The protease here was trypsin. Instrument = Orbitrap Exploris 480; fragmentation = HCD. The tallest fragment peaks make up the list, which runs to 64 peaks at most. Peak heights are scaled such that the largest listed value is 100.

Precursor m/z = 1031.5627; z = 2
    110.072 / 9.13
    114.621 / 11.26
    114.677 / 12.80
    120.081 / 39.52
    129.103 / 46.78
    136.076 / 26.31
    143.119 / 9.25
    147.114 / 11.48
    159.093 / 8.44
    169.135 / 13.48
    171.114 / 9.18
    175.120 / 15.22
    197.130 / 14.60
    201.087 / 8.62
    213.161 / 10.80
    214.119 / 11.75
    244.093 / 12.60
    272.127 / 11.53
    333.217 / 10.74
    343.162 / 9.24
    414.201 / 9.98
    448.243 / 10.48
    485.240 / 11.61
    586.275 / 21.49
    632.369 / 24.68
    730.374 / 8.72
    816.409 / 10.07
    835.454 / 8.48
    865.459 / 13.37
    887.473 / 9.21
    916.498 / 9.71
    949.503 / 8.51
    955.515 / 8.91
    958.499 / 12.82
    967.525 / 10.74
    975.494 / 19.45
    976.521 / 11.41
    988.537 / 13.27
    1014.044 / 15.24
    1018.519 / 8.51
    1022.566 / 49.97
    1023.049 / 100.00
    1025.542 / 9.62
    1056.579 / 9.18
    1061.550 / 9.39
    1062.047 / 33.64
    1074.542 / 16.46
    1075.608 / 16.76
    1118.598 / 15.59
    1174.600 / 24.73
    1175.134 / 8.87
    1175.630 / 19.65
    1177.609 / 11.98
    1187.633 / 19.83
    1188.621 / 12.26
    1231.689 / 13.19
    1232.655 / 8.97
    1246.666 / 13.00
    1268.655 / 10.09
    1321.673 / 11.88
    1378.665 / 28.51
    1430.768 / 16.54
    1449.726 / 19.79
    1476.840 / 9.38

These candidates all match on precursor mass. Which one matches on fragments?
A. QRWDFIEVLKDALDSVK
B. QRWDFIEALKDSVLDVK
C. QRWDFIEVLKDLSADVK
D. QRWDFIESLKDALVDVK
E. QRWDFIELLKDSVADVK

A
Match counts for b and y ions: 12 for A, 5 for B, 9 for C, 5 for D and 5 for E.

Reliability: very high
Ion assignments: F immonium = 120.081, y1-H2O = 129.103, y1 = 147.114, W immonium = 159.093, y3 = 333.217, y4 = 448.243, b4 = 586.275, y6 = 632.369, y7-NH3 = 730.374, b14²⁺ = 865.459, b16-H2O²⁺ = 949.503, b16²⁺ = 958.499, y16²⁺ = 967.525, b7 = 975.494, p-H2O²⁺ = 1022.566, p-NH3²⁺ = 1023.049, b8 = 1074.542, b9 = 1187.633, b11 = 1430.768, y13 = 1476.840